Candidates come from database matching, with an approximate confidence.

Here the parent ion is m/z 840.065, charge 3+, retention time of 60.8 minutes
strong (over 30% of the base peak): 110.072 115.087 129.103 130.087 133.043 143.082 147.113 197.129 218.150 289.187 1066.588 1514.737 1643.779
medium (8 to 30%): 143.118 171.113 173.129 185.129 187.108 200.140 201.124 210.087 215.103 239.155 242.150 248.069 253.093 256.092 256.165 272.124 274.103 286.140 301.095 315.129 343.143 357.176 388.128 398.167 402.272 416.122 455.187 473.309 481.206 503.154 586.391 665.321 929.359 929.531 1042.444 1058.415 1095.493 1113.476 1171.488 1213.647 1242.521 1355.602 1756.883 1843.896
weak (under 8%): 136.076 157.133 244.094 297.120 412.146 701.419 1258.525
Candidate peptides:
  AAVDGTC[+57.0215]SIEGDEFHDIDIAIAAK	99%
PTMs: carbamidomethylation on C7
Calculated monoisotopic mass: 2517.1693 Da
Share of listed intensity explained: 76%
Stretches of unproven order: G5-C7, G11-E13, D16-I17
Annotated peaks: 110.072 is imm(H), 115.087 is a2, 129.103 is y1-H2O, 130.087 is y1-NH3, 133.043 is imm(C(cam)), 143.082 is b2, 143.118 is AV-CO internal, 147.113 is y1, 157.133 is IA-CO internal, 171.113 is AV internal, 185.129 is IA internal, 187.108 is VD-CO internal, 200.140 is y2-H2O, 201.124 is y2-NH3, 215.103 is VD internal, 218.150 is y2, 242.150 is b3, 248.069 is C[+57.0215]S internal, 253.093 is HD internal, 256.092 is DGT-H2O internal, 256.165 is AIA internal, 272.124 is VDG internal, 274.103 is DGT internal, 286.140 is AVD internal, 289.187 is y3, 357.176 is b4, 402.272 is y4, 473.309 is y5, 481.206 is HDID internal, 586.391 is y6, 701.419 is y7, 929.531 is y9, 1066.588 is y10, 1213.647 is y11, 1514.737 is y14, 1643.779 is y15, 1756.883 is y16, 1843.896 is y17

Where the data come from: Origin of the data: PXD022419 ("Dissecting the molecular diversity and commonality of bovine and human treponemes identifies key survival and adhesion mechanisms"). The proteins had been digested by trypsin. Analysis was carried out on Q Exactive.